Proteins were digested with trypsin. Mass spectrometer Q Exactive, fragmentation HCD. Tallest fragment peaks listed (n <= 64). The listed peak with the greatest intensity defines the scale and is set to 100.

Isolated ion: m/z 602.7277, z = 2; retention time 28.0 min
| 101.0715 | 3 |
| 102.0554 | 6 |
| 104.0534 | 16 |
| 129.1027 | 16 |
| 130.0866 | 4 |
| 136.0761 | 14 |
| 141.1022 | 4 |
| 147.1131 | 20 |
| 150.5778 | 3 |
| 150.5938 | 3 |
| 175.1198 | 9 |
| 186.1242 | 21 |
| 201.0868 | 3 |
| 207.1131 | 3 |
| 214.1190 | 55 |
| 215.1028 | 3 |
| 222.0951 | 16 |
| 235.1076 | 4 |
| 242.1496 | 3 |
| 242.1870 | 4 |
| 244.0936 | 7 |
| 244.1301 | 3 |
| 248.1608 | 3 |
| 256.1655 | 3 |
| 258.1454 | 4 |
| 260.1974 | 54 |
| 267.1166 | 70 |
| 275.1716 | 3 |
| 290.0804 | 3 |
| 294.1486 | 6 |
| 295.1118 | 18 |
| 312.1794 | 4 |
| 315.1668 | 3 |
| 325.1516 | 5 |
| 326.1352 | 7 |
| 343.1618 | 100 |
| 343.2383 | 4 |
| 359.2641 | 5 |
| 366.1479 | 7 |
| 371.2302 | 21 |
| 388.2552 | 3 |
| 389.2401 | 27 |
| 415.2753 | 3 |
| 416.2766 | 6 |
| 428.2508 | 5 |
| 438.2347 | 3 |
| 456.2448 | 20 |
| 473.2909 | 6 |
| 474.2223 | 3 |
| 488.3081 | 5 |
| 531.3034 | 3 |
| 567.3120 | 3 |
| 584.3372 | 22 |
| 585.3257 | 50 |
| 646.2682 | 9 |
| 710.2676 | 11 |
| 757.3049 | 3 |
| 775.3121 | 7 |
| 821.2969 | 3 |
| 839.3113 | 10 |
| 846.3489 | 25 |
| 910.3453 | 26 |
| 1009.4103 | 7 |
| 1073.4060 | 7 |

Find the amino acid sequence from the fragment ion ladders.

Precursor neutral mass is 1203.441 Da (m/z 602.7277, charge state 2+).

y ladder from the C-terminus, baseline water + proton = 19.018:
y1 147.1131: +128.0953 = K
y2 294.1486: +147.0355 = M(+15.99)
y? 710.2676: +416.1190 = a gap that this step does not resolve
y? 839.3113: +129.0437 = E
y? 910.3453: +71.0340 = A
y? 1073.4060: +163.0607 = Y
Whole peptide (MH+) minus the last y ion: 131.04 = M

b series from the N-terminal end, starting value H+ (1.007):
b2 295.1118: +294.1045 = a gap, perhaps F + M(+15.99), or M + Y
b3 366.1479: +71.0361 = A

From these steps alone: MYAE<gap 416.1190>M(ox)K.

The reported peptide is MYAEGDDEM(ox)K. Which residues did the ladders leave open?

GDDE accounts for the 416.1190 gap (calc. 416.118).
Calculated mass 1203.442 Da; observed 1203.441 Da.

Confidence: very strong, 99%
Marked peaks:
y1: 147.1131
y2: 294.1486
y6: 710.2676
y7: 839.3113
y8: 910.3453
y9: 1073.4060
b2: 295.1118
b3: 366.1479
y1-H2O: 129.1027
y1-NH3: 130.0866
y4-CH4SO: 474.2223
y6-CH4SO: 646.2682
y7-CH4SO: 775.3121
y7-H2O: 821.2969
y8-CH4SO: 846.3489
y9-CH4SO: 1009.4103
a2: 267.1166
E immonium: 102.0554
M immonium: 104.0534
Y immonium: 136.0761